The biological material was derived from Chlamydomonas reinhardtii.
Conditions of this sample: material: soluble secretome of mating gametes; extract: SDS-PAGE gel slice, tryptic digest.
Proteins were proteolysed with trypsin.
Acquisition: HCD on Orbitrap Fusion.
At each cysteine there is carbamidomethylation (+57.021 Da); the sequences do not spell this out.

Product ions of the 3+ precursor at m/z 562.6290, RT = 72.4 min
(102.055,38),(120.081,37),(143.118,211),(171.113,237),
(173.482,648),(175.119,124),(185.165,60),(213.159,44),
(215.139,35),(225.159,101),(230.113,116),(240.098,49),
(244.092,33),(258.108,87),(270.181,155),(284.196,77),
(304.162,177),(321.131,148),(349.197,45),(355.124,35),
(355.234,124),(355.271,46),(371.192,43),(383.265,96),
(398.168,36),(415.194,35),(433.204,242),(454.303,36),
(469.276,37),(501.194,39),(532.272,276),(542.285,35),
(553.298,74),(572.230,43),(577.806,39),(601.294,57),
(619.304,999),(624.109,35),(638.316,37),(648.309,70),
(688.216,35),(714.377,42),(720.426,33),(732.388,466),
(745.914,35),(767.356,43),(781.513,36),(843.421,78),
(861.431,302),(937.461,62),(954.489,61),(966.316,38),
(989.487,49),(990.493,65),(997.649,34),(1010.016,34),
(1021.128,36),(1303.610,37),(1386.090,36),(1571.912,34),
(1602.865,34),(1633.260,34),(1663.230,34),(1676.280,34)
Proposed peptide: VAVLANEQELSVEER
Estimated probability: 0.99
Modifications: none
Theoretical neutral mass: 1684.8632 Da
Error: +1.2 ppm
Bonds covered: 12 of 14
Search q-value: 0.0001
Protein's organism: Chlamydomonas reinhardtii
Measured neutral mass: 1684.865 Da
Order not shown by the fragments: V1-A2, N6-E7
Fragment ions: 619.304 = y5; 732.388 = y6; 861.431 = y7; 532.272 = y4; 433.204 = y3; 171.113 = b2; 143.118 = a2; 304.162 = y2; 270.181 = b3; 175.119 = y1; 355.234 = int AVLA; 230.113 = int EQ-CO; 383.265 = b4; 258.108 = int EQ; 843.421 = y7-H2O; 284.196 = int AVL; 937.461 = b9-NH3; 954.489 = b9; 185.165 = int VL-CO; 601.294 = y5-H2O; 240.098 = int EQ-H2O; 989.487 = y8; 355.271 = a4; 213.159 = int VL; 371.192 = int QEL; 714.377 = y6-H2O; 501.194 = int NEQE; 102.055 = imm E; 1303.610 = y11; 454.303 = b5; 415.194 = y3-H2O; 244.092 = int NE